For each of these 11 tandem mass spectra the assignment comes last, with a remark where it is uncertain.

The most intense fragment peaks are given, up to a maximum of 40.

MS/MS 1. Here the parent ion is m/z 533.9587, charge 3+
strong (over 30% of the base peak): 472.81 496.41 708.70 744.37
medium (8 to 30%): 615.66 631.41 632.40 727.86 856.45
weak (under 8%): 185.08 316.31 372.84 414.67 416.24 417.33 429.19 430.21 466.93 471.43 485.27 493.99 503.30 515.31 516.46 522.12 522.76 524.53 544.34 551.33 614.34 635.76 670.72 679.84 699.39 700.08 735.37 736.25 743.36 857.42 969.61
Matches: {"[+57.0215]-QEMANILAQKQLR": 0.60, "QEM[+57.0215]ANILAQKQLR": 0.10}
The peaks do not settle the modification site.
Peak labels (first sequence): 416.24 -> y3 | 544.34 -> y4 | 743.36 -> y6 | 856.45 -> y7 | 969.61 -> y8 | 485.27 -> y8²⁺ | 631.41 -> b5 | 744.37 -> b6 | 417.33 -> y3 13C | 632.40 -> b5 13C

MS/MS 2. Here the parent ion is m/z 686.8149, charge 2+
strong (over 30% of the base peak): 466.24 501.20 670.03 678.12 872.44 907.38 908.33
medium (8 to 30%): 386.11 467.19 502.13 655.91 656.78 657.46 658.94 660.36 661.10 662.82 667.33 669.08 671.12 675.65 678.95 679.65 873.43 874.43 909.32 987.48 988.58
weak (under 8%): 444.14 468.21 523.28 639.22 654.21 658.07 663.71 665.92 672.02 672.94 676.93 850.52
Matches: unidentified

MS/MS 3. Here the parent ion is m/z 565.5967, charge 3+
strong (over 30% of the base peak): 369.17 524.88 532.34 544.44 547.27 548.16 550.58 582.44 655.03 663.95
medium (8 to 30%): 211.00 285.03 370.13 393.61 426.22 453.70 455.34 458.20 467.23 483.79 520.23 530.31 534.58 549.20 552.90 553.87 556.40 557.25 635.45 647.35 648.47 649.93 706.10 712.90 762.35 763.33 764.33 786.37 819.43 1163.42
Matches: {"[+57.0215]-ARPTTDSFDDYPPR": 0.20, "ARPTTD[+57.0215]SFDDYPPR": 0.15}
The peaks do not settle the modification site.
Peak labels (first sequence): 369.17 -> y3 | 532.34 -> y4 | 647.35 -> y5 | 762.35 -> y6 | 455.34 -> y7²⁺ | 556.40 -> y9²⁺ | 706.10 -> y12²⁺ | 285.03 -> b2 | 786.37 -> b7 | 393.61 -> b7²⁺ | 467.23 -> b8²⁺ | 524.88 -> b9²⁺ | 1163.42 -> b10 | 582.44 -> b10²⁺ | 663.95 -> b11²⁺ | 547.27 -> y9-H2O²⁺ | 458.20 -> b8-H2O²⁺ | 655.03 -> b11-H2O²⁺ | 370.13 -> y3 13C | 648.47 -> y5 13C | 763.33 -> y6 13C

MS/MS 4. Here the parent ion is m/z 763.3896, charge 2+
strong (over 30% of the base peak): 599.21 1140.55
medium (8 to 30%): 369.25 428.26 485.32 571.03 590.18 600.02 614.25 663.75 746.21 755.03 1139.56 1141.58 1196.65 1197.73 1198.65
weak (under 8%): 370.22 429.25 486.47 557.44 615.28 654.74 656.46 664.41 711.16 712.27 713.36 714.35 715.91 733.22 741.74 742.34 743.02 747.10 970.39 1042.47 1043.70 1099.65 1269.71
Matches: {"LSEPGTDLVE[+57.0215]PSPK": 0.35, "LSEPGTD[+57.0215]LVEPSPK": 0.20, "LSE[+57.0215]PGTDLVEPSPK": 0.10, "[+57.0215]-LSEPGTDLVEPSPK": 0.05}
The peaks do not settle the modification site.
Peak labels (first sequence): 428.26 -> y4 | 614.25 -> y5 | 1042.47 -> y9 | 1099.65 -> y10 | 1196.65 -> y11 | 599.21 -> y11²⁺ | 663.75 -> y12²⁺ | 557.44 -> a6

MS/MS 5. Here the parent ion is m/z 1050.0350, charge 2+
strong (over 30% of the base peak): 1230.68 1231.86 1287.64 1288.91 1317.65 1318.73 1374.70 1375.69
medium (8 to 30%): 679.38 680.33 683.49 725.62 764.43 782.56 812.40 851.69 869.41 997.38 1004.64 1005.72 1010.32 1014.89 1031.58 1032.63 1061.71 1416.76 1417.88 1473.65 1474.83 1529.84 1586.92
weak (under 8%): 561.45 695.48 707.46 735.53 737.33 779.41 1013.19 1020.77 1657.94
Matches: {"[+57.0215]-GPTEQLVSPEPEVYEIVR": 0.25, "GPTE[+57.0215]QLVSPEPEVYEIVR": 0.10}
The peaks do not settle the modification site.
Peak labels (first sequence): 679.38 -> y5 | 1004.64 -> y8 | 1230.68 -> y10 | 1317.65 -> y11 | 1416.76 -> y12 | 1529.84 -> y13 | 1657.94 -> y14 | 683.49 -> b6 | 782.56 -> b7 | 869.41 -> b8 | 764.43 -> b7-H2O | 1005.72 -> y8 13C | 1231.86 -> y10 13C | 1318.73 -> y11 13C | 1417.88 -> y12 13C

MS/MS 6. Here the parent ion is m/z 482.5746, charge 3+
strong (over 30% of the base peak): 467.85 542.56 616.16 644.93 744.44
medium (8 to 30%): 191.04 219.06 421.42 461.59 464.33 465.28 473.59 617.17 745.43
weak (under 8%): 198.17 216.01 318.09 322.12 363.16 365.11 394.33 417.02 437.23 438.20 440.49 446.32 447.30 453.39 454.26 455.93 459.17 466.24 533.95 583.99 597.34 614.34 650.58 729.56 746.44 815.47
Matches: {"[+57.0215]-TGFLKIDEYM[+15.9949]R": 0.60}
Peak labels: 322.12 -> y2 | 614.34 -> y4 | 365.11 -> y5²⁺ | 421.42 -> y6²⁺ | 542.56 -> y8²⁺ | 616.16 -> y9²⁺ | 216.01 -> b2 | 363.16 -> b3 | 417.02 -> b7²⁺ | 198.17 -> b2-H2O

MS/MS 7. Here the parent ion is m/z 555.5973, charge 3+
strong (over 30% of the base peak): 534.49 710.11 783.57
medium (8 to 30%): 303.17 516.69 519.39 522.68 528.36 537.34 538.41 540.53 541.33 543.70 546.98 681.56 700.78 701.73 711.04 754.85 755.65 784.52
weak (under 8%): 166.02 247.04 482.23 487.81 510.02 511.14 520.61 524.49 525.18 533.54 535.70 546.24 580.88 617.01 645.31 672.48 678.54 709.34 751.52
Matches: {"VM[+15.9949]EEEGLKDE[+57.0215]EKR": 0.20, "VM[+15.9949]EEEGLKDEE[+57.0215]KR": 0.20, "VM[+15.9949]EEEGLKD[+57.0215]EEKR": 0.15, "VM[+15.9949]EEE[+57.0215]GLKDEEKR": 0.10}
The peaks do not settle the modification site.
Peak labels (first sequence): 303.17 -> y2 | 487.81 -> y7²⁺ | 580.88 -> y9²⁺ | 645.31 -> y10²⁺ | 710.11 -> y11²⁺ | 783.57 -> y12²⁺ | 522.68 -> y12³⁺ | 247.04 -> b2 | 524.49 -> b9²⁺ | 516.69 -> y8²⁺ or y12-H2O³⁺

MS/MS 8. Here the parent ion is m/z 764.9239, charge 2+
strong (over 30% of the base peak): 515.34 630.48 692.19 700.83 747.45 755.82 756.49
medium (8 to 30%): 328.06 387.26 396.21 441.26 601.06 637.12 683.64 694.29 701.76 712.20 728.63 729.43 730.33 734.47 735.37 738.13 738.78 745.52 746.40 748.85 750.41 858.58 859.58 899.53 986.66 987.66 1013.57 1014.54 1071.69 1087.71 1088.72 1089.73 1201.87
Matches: {"AANAITKNN[+0.9840]DLVRK": 0.98}
Modified residues: deamidation on N9
Backbone bonds with an ion: 10 of 13
Peak labels: 515.34 -> y4 | 630.48 -> y5 | 745.52 -> y6 | 859.58 -> y7 | 987.66 -> y8 | 1088.72 -> y9 | 1201.87 -> y10 | 637.12 -> y11²⁺ | 729.43 -> y13²⁺ | 441.26 -> b5 | 899.53 -> b9 | 1014.54 -> b10 | 692.19 -> b13²⁺ | 1071.69 -> y9-NH3 | 755.82 -> parent-H2O²⁺ | 1089.73 -> y9 13C

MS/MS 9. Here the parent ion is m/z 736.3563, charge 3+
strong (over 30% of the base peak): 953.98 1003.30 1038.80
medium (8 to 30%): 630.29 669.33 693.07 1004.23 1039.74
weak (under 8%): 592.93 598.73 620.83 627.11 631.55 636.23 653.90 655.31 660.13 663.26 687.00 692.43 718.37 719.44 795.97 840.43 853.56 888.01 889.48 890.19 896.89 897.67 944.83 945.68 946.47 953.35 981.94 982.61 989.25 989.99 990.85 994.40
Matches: {"[+57.0215]-LNPHKDNDGGAGDLEDSLVAL": 0.20, "LNPH[+57.0215]KDNDGGAGDLEDSLVAL": 0.05}
The peaks do not settle the modification site.
Peak labels (first sequence): 1003.30 -> b19²⁺ | 669.33 -> b19³⁺ | 1038.80 -> b20²⁺ | 693.07 -> b20³⁺ | 630.29 -> b5-NH3 or b18-H2O³⁺

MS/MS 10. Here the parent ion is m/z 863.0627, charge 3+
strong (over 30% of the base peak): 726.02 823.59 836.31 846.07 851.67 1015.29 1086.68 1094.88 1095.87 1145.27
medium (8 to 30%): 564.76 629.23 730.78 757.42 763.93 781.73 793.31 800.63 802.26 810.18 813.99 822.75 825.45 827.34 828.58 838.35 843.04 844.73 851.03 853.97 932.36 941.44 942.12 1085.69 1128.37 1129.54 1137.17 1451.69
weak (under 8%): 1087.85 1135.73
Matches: {"NGQVC[+57.0215]FSTQDH[+57.0215]KPC[+57.0215]NPVEKER": 0.35}
Peak labels: 757.42 -> y6 | 1128.37 -> y9 | 564.76 -> y9²⁺ | 629.23 -> y10²⁺ | 726.02 -> y11²⁺ | 941.44 -> y15²⁺ | 1015.29 -> y16²⁺ | 1094.88 -> y17²⁺ | 825.45 -> y20³⁺ | 793.31 -> b7 | 838.35 -> y13-H2O²⁺ | 1135.73 -> y18-H2O²⁺ | 730.78 -> b12²⁺ or y17³⁺ | 1129.54 -> y9 13C

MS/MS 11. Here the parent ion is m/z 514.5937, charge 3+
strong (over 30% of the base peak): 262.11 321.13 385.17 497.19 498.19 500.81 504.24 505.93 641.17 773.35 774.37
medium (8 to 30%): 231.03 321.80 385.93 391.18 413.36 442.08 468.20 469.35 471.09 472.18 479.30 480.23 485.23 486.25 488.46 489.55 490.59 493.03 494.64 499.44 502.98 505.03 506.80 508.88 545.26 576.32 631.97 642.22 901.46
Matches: {"[+57.0215]-RDSELDKHLESR": 0.40, "RDSE[+57.0215]LDKHLESR": 0.15, "RD[+57.0215]SELDKHLESR": 0.10, "RDSELD[+57.0215]KHLESR": 0.10}
The peaks do not settle the modification site.
Peak labels (first sequence): 262.11 -> y2 | 391.18 -> y3 | 504.24 -> y4 | 321.13 -> y5²⁺ | 385.17 -> y6²⁺ | 499.44 -> y8²⁺ | 545.26 -> b4 | 773.35 -> b6 | 901.46 -> b7 | 576.32 -> b9²⁺ | 631.97 -> b10-H2O²⁺ | 641.17 -> y5 or b10²⁺ | 508.88 -> parent-H2O³⁺ | 774.37 -> b6 13C

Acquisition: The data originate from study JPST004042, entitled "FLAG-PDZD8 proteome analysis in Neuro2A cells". The biological source of the sample is Mus musculus. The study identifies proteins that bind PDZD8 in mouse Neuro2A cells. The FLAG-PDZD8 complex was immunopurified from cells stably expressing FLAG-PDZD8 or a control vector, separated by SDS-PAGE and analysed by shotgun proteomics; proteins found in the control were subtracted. FLAG immunoprecipitation from whole cell extracts, SDS-PAGE with silver staining, in-gel digestion implied, shotgun LC-MS/MS on an LTQ Orbitrap. The protease here was trypsin. Measured on LTQ Orbitrap. Fragment m/z values are accurate only to about 0.5.